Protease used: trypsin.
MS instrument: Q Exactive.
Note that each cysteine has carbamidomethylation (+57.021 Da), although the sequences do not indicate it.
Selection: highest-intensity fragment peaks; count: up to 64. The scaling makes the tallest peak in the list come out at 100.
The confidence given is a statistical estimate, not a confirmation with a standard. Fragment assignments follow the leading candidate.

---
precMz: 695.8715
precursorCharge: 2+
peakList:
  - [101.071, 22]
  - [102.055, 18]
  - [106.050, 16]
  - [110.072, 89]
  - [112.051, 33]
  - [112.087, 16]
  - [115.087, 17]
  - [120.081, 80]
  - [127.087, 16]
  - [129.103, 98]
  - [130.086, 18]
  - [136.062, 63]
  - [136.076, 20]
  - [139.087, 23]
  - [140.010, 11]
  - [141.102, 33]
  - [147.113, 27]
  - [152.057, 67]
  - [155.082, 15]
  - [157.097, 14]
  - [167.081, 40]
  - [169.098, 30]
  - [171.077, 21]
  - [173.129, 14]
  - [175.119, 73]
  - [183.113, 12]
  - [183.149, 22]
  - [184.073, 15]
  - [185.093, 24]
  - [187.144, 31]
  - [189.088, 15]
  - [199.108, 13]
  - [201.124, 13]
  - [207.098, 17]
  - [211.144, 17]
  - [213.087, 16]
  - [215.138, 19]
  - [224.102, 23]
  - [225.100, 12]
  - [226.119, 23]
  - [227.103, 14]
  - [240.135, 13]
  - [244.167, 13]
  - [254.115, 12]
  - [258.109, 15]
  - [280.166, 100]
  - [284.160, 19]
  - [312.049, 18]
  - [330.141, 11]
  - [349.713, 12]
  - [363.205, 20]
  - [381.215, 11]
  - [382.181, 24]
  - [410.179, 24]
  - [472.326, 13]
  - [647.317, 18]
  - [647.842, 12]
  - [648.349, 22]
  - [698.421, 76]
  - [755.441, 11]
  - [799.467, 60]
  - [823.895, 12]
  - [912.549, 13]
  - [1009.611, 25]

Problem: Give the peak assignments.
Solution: 102.06: imm E | 112.09: imm R-NH3 | 175.12: y1 | 187.14: a2 | 215.14: b2 | 284.16: b3-H3PO4 | 349.71: y6²⁺ | 381.22: b4-H3PO4 | 472.33: y4 | 698.42: y6 | 799.47: y7 | 912.55: y8 | 1009.61: y9

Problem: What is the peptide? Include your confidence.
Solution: {"TLS[Phospho]PLTPEIIAR": 0.98}

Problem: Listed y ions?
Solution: y1, y4, y6, y7, y8 and y9.

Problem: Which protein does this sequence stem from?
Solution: Eukaryotic translation initiation factor 2 subunit gamma (NCU02810, Q7SEK4), residues 69 to 80.

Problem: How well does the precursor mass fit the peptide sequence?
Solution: Theory gives m/z 695.8707; the error is then +1.1 ppm.

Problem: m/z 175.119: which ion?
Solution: The peak at m/z 175.119 comes from y1, that is, the last residue (R), charge 1+.